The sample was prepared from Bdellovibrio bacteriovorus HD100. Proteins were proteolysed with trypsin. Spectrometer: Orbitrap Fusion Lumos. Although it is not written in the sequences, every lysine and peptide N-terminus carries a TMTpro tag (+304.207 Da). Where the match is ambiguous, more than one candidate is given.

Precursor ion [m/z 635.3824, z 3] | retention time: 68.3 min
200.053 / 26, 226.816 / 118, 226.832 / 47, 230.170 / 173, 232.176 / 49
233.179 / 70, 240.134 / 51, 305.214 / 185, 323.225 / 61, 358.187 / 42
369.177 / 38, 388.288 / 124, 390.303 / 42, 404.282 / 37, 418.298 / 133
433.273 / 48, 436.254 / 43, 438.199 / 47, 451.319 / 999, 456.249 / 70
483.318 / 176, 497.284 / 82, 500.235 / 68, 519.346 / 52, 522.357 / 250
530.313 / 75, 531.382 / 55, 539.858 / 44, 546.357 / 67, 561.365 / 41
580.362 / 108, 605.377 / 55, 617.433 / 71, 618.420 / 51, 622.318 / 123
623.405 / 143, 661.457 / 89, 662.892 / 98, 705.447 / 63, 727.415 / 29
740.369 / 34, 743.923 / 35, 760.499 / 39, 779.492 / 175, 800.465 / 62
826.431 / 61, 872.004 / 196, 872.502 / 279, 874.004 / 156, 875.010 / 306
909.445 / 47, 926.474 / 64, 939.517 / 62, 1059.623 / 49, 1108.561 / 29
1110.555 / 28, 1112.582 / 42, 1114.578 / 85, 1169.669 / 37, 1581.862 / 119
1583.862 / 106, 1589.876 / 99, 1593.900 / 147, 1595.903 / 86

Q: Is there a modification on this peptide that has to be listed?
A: No reportable modification.

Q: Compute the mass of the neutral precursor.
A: The neutral mass is 1903.125 Da, from (m/z − 1.00728) × 3.

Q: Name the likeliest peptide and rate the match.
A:
1) LKDIMDEK (confidence 0.99)

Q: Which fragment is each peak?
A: 451.319 y1 | 305.214 whole tag | 483.318 b3++ | 418.298 b1 | 580.362 y2 | 662.892 b6++ | 939.517 y5 | 826.431 y4 | 605.377 b5++ | 539.858 b4++ | 390.303 a1 | 743.923 y7++ | 727.415 b7++

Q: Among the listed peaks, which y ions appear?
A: y1, y2, y4, y5 and y7.